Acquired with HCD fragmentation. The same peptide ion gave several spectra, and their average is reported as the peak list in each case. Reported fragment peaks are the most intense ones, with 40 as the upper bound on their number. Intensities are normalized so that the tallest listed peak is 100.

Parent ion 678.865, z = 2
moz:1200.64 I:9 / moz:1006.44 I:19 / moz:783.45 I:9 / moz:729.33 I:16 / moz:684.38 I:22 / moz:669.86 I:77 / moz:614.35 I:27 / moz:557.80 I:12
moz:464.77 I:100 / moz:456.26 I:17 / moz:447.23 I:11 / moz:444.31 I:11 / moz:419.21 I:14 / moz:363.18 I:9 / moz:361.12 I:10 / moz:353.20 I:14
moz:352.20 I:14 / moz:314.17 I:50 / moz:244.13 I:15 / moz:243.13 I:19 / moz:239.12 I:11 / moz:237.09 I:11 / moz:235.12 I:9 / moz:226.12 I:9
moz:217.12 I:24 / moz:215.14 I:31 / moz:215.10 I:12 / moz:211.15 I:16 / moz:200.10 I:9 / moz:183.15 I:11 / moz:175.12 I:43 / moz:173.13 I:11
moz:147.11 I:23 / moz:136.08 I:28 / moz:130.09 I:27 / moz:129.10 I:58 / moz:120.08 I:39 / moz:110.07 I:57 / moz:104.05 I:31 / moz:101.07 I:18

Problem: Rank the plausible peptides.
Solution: ELADQVAGELRR [99%]

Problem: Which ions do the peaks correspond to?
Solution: Q immonium at 101.07, y1 at 175.12, a2 at 215.14, b2 at 243.13, b3 at 314.17, y3 at 444.31, y8-17^2+ at 456.26, y8^2+ at 464.77, y10^2+ at 557.80, y11^2+ at 614.35, precursor-18^2+ at 669.86, y6-17 at 684.38, y7-17 at 783.45

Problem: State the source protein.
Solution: ATP-dependent RNA helicase DbpA (dbpA, P21693), residues 82 to 93.